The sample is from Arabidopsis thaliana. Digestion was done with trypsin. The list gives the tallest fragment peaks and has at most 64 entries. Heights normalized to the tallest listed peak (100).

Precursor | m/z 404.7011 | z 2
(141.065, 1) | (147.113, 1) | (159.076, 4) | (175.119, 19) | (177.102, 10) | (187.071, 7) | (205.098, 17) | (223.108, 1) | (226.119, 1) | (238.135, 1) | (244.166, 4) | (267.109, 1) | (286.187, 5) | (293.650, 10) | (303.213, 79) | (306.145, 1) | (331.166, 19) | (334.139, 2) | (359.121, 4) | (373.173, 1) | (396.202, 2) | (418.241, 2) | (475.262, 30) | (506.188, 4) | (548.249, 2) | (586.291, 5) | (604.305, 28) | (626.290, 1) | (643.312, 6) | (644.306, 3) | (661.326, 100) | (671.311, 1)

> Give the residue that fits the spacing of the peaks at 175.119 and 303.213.
Gap of 128.094 observed, consistent with residue mass 128.095 for lysine (K).

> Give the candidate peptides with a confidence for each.
FGEGDKR (prob. 99%)

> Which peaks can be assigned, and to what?
159.08: internal GE-CO
175.12: y1
177.10: a2
187.07: internal GE
205.10: b2
238.14: y4(2+)
286.19: y2-NH3
293.65: y5-H2O(2+)
303.21: y2
306.15: a3
331.17: y6(2+)
334.14: b3
359.12: internal GEGD
418.24: y3
475.26: y4
506.19: b5
586.29: y5-H2O
604.31: y5
643.31: y6-H2O
661.33: y6

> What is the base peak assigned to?
That peak, m/z 661.326, is y6: the last 6 residues (GEGDKR), charge 1+.

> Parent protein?
Aha1 domain-containing protein (MEC18.18, Q9LHL7), residues 4 to 10 (other genes whose proteins hold it: 2).

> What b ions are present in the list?
b2, b3 and b5.